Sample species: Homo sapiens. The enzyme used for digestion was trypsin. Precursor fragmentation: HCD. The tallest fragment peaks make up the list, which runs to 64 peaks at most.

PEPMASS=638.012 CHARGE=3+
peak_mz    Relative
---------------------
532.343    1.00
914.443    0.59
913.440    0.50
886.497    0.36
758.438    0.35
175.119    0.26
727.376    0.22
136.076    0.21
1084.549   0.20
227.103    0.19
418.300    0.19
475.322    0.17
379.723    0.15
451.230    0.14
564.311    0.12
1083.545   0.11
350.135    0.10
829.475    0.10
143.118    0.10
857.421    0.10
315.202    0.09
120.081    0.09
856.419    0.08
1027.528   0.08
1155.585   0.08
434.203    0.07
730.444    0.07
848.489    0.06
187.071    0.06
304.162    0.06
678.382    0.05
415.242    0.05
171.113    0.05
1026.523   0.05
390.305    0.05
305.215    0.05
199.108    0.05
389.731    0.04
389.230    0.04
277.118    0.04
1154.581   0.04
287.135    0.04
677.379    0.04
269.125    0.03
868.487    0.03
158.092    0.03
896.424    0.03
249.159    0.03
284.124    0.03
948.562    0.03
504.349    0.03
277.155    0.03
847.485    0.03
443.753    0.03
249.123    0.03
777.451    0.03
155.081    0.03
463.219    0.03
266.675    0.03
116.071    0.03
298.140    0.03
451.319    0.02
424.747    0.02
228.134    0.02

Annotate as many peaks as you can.
175.119 -> y1, 304.162 -> y2, 451.230 -> y3, 564.311 -> y4, 727.376 -> y5, 856.419 -> y6, 913.440 -> y7, 1026.523 -> y8, 1083.545 -> y9, 1154.581 -> y10, 418.300 -> b1, 475.322 -> b2, 532.343 -> b3, 758.438 -> b5, 829.475 -> b6, 886.497 -> b7, 158.092 -> y1-NH3, 287.135 -> y2-NH3, 434.203 -> y3-NH3, 896.424 -> y7-NH3, 868.487 -> b7-H2O, 390.305 -> a1, 504.349 -> a3, 730.444 -> a5, 143.118 -> internal GL-CO, 155.081 -> internal GP, 171.113 -> internal GL, 187.071 -> internal GE, 199.108 -> internal PE-CO, 227.103 -> internal PE, 228.134 -> internal GLG, 249.123 -> internal FE-CO, 249.159 -> internal YL-CO, 277.118 -> internal FE, 277.155 -> internal YL, 284.124 -> internal GPE, 298.140 -> internal PEA, 350.135 -> internal GEY, 463.219 -> internal LGEY, 120.081 -> Imm-F, 136.076 -> Imm-Y, 305.215 -> intact tag

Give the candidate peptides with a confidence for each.
[TMTpro]-LGGPEAGLGEYLFER
Confidence: 0.99

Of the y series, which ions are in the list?
y1, y2, y3, y4, y5, y6, y7, y8, y9 and y10.

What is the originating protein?
Ferritin light chain (FTL, P02792), residues 155 to 169.